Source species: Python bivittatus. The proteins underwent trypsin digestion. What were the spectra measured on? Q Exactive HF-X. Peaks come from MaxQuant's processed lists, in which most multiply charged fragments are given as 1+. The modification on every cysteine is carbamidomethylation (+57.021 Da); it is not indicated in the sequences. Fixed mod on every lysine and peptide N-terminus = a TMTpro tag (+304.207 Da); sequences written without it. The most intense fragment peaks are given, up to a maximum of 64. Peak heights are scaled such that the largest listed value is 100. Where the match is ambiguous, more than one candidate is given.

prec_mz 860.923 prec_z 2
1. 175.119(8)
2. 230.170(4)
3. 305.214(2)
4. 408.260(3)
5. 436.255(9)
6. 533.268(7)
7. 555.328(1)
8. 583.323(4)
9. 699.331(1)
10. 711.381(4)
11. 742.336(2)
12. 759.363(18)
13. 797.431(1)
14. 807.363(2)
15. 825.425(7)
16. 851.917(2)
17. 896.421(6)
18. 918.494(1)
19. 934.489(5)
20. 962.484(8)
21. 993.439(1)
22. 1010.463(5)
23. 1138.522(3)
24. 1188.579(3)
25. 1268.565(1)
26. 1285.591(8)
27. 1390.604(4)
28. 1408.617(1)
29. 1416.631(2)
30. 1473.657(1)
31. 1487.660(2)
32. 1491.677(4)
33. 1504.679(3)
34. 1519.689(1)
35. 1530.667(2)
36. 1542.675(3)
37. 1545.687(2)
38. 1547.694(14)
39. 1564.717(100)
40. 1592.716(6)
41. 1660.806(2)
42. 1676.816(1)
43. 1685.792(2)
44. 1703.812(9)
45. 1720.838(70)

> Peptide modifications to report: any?
No.

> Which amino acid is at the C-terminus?
R (arginine).

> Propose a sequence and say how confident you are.
MFQNHPETQER
ID confidence: confident
Competing matches: none found

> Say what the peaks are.
y1+ 175.119, whole tag 305.214, a1+ 408.260, b1+ 436.255, y4+ 533.268, a2+ 555.328, b2+ 583.323, b3+ 711.381, y6-NH3+ 742.336, y6+ 759.363, a4+ 797.431, b4+ 825.425, precursor-H2O++ 851.917, y7+ 896.421, a5+ 934.489, b5+ 962.484, y8-NH3+ 993.439, y8+ 1010.463, y9+ 1138.522, b7+ 1188.579, y10-NH3+ 1268.565, y10+ 1285.591, precursor+ 1720.838

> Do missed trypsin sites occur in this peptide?
No missed sites.

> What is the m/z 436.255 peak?
The signal at m/z 436.255 corresponds to b1+, namely the first residue (M), charge 1+.

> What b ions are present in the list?
b1, b2, b3, b4, b5 and b7.

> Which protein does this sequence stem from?
Myoglobin (MB, A0A9F2N9H4), residues 33 to 43.